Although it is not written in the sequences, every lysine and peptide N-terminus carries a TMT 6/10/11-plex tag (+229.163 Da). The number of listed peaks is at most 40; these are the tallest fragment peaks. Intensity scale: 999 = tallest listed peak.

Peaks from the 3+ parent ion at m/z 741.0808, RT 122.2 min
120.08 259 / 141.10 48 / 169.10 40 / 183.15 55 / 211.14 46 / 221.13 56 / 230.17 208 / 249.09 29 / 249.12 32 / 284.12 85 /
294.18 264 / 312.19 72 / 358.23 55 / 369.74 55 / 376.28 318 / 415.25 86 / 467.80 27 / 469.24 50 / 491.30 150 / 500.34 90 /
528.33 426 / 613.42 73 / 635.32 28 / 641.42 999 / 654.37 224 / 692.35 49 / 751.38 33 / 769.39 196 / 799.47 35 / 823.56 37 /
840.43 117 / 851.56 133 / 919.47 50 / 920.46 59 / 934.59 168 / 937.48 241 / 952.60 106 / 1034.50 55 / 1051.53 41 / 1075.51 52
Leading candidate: QGLLPLTFANPADYDK, confident, 99%
Mods: only the fixed ones
Formula: C97[13C]8H163N21[15N]2O29
Calculated monoisotopic mass: 2220.2196 Da
Precursor error: +0.4 ppm
Cleavages seen: 13 of 15
Protein: Aconitate hydratase, mitochondrial (mAcon1, Q9VIE8)
Protein positions: 710-725
Assigned peaks: y1 at 376.28 | y2 at 491.30 | y3 at 654.37 | y4 at 769.39 | y5 at 840.43 | y6 at 937.48 | y6++ at 469.24 | y7 at 1051.53 | y9++ at 635.32 | b1 at 358.23 | b2 at 415.25 | b3 at 528.33 | b4 at 641.42 | b6 at 851.56 | b7 at 952.60 | y4-H2O at 751.38 | y6-H2O at 919.47 | y6-NH3 at 920.46 | y7-NH3 at 1034.50 | b7-H2O at 934.59 | a3 at 500.34 | a4 at 613.42 | a6 at 823.56 | internal PA-CO at 141.10 | internal PA at 169.10 | internal LP-CO at 183.15 | internal LP at 211.14 | internal TF-CO at 221.13 | internal TF at 249.12 | internal PAD at 284.12 | internal PLT-H2O at 294.18 | internal PLT at 312.19 | immonium F at 120.08 | tag ion at 230.17

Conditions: The sample was obtained from Drosophila melanogaster. Experimental condition: run type: fraction series; strain: w1118; material: thorax (skeletal muscle), male; mixed conditions: age 1 week and 8 weeks; fraction: 7. Digestion was done with trypsin. Instrument: Orbitrap Fusion, HCD.